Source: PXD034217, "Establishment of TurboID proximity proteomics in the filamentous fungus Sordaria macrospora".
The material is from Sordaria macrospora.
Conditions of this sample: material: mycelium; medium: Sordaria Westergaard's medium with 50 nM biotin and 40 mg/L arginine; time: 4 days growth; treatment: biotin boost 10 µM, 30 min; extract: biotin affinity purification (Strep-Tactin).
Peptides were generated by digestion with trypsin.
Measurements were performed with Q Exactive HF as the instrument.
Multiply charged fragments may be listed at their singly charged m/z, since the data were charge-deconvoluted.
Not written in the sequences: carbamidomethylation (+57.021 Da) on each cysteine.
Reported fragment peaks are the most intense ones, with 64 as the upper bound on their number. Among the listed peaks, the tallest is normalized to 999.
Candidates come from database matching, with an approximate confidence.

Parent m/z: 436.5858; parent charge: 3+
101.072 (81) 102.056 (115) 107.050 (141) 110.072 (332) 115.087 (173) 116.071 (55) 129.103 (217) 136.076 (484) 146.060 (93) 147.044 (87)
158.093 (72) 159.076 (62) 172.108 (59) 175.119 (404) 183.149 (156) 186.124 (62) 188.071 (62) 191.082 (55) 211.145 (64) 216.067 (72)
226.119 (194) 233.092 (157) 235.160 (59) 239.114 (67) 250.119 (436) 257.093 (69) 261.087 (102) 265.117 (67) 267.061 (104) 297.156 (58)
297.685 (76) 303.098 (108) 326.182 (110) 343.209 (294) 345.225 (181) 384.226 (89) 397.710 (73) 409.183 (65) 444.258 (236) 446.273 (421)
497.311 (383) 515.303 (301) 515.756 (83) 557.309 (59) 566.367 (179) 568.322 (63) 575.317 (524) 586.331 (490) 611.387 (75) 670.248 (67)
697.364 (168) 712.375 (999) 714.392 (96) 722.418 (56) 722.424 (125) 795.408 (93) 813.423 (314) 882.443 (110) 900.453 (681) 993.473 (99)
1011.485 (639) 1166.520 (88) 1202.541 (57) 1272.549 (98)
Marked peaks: 175.119 y1, 343.209 y3, 172.108 y3 2+, 444.258 y4, 586.331 y6, 714.392 y7, 159.076 b2, 384.226 b4, 497.311 b5, 297.685 b6 2+, 722.418 b7, 158.093 y1-NH3, 326.182 y3-NH3, 568.322 y6-H2O, 697.364 y7-NH3, 397.710 y8-NH3 2+, 297.156 int. PQA, 101.072 immonium Q
Candidates, best first:
1. TGKPIPQAATPAR | secure
Mods: none; Elemental formula: C57H98N18O17; Backbone bonds with an ion: 8 of 12; Precursor neutral mass: 1306.736 Da